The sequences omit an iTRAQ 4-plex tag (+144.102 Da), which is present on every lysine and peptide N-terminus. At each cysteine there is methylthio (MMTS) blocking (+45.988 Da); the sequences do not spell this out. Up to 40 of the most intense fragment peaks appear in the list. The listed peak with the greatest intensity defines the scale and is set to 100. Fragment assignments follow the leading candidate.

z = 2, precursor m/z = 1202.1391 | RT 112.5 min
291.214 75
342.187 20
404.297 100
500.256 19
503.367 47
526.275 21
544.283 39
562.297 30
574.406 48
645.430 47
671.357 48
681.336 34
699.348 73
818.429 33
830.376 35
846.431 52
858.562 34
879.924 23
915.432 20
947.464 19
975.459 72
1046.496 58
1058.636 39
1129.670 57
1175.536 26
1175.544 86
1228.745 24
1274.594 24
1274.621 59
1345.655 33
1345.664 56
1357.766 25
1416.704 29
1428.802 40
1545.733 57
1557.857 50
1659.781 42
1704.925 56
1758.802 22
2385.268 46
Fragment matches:
291.214  y1
404.297  y2
503.367  y3
574.406  y4
645.430  y5
858.562  y7
1058.636  y9
1129.670  y10
1228.745  y11
1357.766  y12
1428.802  y13
1557.857  y14
1704.925  y15
562.297  b5
699.348  b6
846.431  b7
975.459  b8
1046.496  b9
1175.544  b10
1274.621  b11
1345.655  b12
1416.704  b13
1545.733  b14
1659.781  b15
830.376  b15++
879.924  b16++
915.432  b17++
342.187  b3-H2O
544.283  b5-H2O
681.336  b6-H2O
671.357  a6
818.429  a7
947.464  a8
Assignment: AGSTTHFEAEVAAENVAAVIK (confident)
Modified residues: only the fixed ones | Molecular formula: C100[13C]6H171N27[15N]2O34 | Calculated monoisotopic mass: 2402.2685 Da | Error: -2.0 ppm | Bonds covered: 16 of 20 | Protein: NAD(P)/FAD-dependent oxidoreductase (DN052_09350, A0A2W1K2S0) | Position in protein: 297-317 | Organism: Acidithiobacillus ferrooxidans | Residues the ladder does not order: A1-T5

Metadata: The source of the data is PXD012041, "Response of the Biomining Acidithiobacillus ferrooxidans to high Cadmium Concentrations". Sampled organism(s): Acidithiobacillus ferrooxidans ATCC 53993. The digesting enzyme was trypsin. Mass spectrometer: TripleTOF 5600.